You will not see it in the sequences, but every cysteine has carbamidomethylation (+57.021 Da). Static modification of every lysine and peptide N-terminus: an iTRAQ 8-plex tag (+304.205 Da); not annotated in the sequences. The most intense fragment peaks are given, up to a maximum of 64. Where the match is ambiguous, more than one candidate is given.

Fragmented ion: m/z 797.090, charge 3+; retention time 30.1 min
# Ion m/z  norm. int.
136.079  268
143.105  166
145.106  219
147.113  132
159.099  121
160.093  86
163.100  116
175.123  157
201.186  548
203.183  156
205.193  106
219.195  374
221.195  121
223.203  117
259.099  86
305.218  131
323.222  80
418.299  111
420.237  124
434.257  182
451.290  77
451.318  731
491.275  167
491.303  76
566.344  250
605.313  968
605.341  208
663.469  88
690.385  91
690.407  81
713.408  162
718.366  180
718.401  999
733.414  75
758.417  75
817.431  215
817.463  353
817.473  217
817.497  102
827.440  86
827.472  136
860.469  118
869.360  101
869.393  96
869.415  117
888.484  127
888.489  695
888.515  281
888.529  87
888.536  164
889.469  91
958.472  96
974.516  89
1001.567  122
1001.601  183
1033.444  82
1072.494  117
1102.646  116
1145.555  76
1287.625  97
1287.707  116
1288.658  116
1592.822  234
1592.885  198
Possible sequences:
1. GENIVAITSGANMNFDK (confidence 99%)
Theoretical neutral mass: 2388.2569 Da
Explained intensity: 36%
Bonds covered: 11 of 16
Protein: Threonine dehydratase (Ahy_A02g005563, A0A445E735)
Residues: 428-444
Organism: Arachis hypogaea
Neutral mass: 2388.248 Da
Order not shown by the fragments: G1-E2, S9-M13
Peak assignments: b4 = 718.40, b3 = 605.31, y1 = 451.32, b6 = 888.52, y2 = 566.34, b5 = 817.47, b7 = 1001.60, b2 = 491.28, y3 = 713.41, y4 = 827.47, b8 = 1102.65, y9 = 1287.63, y13-H2O(2+) = 827.44, a4 = 690.41

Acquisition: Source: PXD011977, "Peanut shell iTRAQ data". Material from Arachis hypogaea was analysed. The digesting enzyme was trypsin. Measurements were performed with TripleTOF 5600 as the instrument.